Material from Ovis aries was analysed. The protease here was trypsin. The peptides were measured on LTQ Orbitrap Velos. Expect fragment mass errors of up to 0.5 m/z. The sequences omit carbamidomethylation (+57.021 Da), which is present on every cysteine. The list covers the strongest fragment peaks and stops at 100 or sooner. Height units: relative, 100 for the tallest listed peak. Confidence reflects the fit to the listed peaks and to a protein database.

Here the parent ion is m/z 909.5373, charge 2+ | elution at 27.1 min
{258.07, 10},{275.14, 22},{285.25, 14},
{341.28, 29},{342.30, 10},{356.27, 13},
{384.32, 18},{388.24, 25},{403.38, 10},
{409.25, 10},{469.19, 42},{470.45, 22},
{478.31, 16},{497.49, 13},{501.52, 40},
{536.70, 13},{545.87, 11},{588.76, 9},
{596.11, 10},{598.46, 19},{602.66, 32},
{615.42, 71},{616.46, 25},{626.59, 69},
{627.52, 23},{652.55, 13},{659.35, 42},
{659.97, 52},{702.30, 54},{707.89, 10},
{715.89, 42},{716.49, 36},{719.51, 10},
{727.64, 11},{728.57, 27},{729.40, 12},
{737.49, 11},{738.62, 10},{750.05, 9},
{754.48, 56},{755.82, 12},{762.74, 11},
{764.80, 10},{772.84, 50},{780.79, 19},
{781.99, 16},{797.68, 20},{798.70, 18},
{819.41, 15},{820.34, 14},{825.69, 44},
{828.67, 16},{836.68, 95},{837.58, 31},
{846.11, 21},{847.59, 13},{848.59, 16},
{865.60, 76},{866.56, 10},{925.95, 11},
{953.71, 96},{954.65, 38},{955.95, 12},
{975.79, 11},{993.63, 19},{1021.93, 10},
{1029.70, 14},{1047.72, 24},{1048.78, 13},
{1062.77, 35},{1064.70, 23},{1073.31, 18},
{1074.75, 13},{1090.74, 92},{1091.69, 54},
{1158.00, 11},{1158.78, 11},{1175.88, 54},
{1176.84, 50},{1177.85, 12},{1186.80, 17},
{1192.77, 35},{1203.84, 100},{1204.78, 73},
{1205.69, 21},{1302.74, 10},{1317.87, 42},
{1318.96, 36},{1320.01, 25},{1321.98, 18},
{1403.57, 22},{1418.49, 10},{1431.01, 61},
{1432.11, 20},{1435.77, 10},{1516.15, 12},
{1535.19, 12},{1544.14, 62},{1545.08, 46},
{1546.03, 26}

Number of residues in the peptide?
The peptide has 15 residues.

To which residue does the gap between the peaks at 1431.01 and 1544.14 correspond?
Difference 113.13, in line with leucine or isoleucine (L/I) (residue mass 113.08).

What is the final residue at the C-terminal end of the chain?
Lysine (K)

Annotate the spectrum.
| m/z | ion |
|---|---|
| 275.14 | y2 |
| 388.24 | y3 |
| 501.52 | y4 |
| 615.42 | y5 |
| 728.57 | y6 |
| 865.60 | y7 |
| 993.63 | y8 |
| 1064.70 | y9 |
| 1192.77 | y10 |
| 1321.98 | y11 |
| 285.25 | b2 |
| 384.32 | b3 |
| 497.49 | b4 |
| 626.59 | b5 |
| 754.48 | b6 |
| 825.69 | b7 |
| 953.71 | b8 |
| 1090.74 | b9 |
| 1203.84 | b10 |
| 602.66 | b10++ |
| 1317.87 | b11 |
| 1431.01 | b12 |
| 1544.14 | b13 |
| 772.84 | b13++ |
| 836.68 | b14++ |
| 848.59 | y7-NH3 |
| 1047.72 | y9-NH3 |
| 737.49 | b6-NH3 |
| 1186.80 | b10-NH3 |
| 356.27 | a3 |
| 598.46 | a5 or y5-NH3 |
| 616.46 | y5 iso1 |
| 627.52 | b5 iso1 |
| 729.40 | y6 iso1 |
| 866.56 | y7 iso1 |
| 954.65 | b8 iso1 |
| 1048.78 | y9-NH3 iso1 |
| 1091.69 | b9 iso1 |
| 1204.78 | b10 iso1 |
| 1318.96 | b11 iso1 |
| 1432.11 | b12 iso1 |
| 1545.08 | b13 iso1 |

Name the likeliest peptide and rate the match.
RKVIEQAQHINLLQK (0.99)

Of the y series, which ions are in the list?
y2, y3, y4, y5, y6, y7, y8, y9, y10 and y11.

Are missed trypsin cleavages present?
Yes, 2: after R1 and K2.

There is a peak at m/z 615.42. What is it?
The signal at m/z 615.42 corresponds to y5, namely the last 5 residues (NLLQK), charge 1+.